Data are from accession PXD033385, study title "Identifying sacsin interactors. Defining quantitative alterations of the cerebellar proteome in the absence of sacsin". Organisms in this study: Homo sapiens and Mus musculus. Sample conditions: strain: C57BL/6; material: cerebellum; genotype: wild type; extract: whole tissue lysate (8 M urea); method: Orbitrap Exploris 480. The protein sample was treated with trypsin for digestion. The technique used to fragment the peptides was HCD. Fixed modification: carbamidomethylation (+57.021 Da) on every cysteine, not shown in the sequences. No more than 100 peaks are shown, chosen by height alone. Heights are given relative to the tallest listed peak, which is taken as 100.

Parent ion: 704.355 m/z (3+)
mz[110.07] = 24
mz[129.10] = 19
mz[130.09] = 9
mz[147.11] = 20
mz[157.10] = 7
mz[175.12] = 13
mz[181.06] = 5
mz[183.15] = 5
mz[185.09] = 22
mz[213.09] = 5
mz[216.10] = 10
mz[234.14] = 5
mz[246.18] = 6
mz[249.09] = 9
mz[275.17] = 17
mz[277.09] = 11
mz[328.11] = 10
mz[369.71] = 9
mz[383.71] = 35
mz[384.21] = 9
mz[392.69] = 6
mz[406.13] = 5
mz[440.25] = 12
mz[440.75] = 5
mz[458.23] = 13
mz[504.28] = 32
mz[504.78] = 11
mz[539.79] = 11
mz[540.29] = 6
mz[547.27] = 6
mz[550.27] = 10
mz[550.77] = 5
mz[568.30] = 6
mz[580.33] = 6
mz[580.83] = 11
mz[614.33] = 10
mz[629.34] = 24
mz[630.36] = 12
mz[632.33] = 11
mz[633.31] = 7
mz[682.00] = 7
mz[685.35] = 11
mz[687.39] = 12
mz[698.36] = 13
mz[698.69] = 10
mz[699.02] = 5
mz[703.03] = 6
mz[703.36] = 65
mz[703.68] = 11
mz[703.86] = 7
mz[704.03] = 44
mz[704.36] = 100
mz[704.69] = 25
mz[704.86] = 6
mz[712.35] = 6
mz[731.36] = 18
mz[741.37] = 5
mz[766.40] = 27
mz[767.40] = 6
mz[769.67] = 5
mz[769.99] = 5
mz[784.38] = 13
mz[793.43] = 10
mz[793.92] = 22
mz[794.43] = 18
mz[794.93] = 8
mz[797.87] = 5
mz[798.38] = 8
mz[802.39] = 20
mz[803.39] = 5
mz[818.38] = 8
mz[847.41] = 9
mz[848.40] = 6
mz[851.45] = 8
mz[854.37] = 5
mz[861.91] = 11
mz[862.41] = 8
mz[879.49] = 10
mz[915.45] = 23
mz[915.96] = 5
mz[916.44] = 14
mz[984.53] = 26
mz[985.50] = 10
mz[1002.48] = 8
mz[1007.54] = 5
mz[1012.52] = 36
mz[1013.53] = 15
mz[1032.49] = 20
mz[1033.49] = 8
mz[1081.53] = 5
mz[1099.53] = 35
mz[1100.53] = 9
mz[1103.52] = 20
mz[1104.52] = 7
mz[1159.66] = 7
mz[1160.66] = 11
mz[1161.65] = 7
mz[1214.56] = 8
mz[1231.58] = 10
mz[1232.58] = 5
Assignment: VRMGPSSSPIPSPSPSPTDSK (99%)
Modifications: none; Share of listed intensity explained: 26%; Backbone bonds with an ion: 9 of 20; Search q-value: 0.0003; Source protein: Protein kinase C gamma type (Prkcg, P63318); Location: 315-335; Neutral mass: 2110.043 Da
Annotated peaks: 129.10 y1-H2O | 130.09 y1-NH3 | 147.11 y1 | 234.14 y2 | 392.69 b8-H2O 2+ | 458.23 y9 2+ | 547.27 y5 | 550.27 y11 2+ | 550.77 y11 2+ 13C | 698.36 prec-H2O 3+ | 731.36 y7 | 784.38 b8-H2O | 802.39 b8 | 803.39 b8 13C | 818.38 y8 | 915.45 y9 | 916.44 y9 13C | 984.53 a10 | 1002.48 y10 | 1012.52 b10 | 1013.53 b10 13C | 1081.53 y11-H2O | 1099.53 y11 | 1100.53 y11 13C